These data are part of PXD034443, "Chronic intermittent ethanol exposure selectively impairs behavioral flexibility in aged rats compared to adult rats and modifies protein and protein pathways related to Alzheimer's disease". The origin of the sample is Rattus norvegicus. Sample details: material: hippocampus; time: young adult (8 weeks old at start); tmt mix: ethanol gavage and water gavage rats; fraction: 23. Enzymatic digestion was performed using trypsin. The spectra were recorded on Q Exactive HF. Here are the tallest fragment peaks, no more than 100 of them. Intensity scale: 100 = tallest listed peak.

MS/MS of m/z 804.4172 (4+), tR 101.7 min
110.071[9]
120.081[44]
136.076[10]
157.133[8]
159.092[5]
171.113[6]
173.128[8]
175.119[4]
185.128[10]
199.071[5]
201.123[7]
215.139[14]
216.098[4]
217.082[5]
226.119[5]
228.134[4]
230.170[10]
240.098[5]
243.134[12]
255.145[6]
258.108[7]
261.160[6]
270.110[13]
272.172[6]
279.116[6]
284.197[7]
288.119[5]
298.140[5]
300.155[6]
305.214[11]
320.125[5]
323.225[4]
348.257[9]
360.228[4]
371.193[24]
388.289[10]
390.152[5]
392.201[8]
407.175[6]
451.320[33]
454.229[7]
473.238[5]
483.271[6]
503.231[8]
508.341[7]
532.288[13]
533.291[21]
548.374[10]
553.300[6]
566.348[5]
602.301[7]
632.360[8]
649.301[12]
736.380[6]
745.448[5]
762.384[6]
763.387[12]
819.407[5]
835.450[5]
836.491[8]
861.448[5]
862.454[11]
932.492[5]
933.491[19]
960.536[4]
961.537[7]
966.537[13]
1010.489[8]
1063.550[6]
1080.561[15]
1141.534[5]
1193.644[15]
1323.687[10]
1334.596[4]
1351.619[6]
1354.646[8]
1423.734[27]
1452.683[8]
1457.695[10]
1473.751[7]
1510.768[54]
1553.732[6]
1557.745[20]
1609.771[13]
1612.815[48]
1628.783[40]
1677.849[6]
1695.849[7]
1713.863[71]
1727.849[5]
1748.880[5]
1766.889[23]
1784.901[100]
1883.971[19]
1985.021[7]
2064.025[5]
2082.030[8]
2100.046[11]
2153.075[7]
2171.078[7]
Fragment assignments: 451.32 (y1), 566.35 (y2), 836.49 (y4), 483.27 (y5++), 1080.56 (y6), 1193.64 (y7), 1423.73 (y9), 1510.77 (y10), 243.13 (b2), 371.19 (b3), 649.30 (b5), 762.38 (b6), 861.45 (b7), 932.49 (b8), 1695.85 (y12-NH3), 2082.03 (y16-NH3), 215.14 (a2), 270.11 (internal ADT-H2O), 284.20 (internal LVA), 288.12 (internal ADT), 300.16 (internal LAD), 360.23 (internal FLV), 392.20 (internal MFL), 407.18 (internal QMF), 120.08 (F immonium), 305.21 (cleaved tag)
First choice: LEQMFLVALADTVATTSTELDENRDK[+304.2071]
Certainty: near certain, 99%
Mods: a TMTpro tag on K26
Chemical formula: C132[13C]7H229N33[15N]2O49S
Explained intensity: 31%
Species: Rattus norvegicus
Precursor neutral mass: 3213.640 Da